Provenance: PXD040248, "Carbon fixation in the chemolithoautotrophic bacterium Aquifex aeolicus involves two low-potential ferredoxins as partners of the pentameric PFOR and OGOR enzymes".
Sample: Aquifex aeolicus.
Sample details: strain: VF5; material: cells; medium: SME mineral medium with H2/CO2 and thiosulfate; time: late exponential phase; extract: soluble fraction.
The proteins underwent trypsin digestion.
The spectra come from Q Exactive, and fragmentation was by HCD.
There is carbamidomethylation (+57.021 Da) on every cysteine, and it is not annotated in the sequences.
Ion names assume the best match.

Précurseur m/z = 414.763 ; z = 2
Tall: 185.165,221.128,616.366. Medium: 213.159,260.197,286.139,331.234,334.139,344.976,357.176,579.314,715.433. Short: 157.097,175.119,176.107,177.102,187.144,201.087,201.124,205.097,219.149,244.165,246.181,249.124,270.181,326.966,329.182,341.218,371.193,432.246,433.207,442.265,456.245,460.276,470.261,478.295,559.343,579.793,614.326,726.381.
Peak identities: y2 260.197, y3 331.234, y4 460.276, y5 559.343, y6 616.366, y7 715.433, b2 213.159, b3 270.181, y4-H2O 442.265, a2 185.165, VG internal 157.097, EA internal 201.087, GVE internal 286.139, GVEA internal 357.176
Match: LVGVEALK (very strong, 99%)
Cleavages seen: 6 of 7 | Precursor neutral mass: 827.511 Da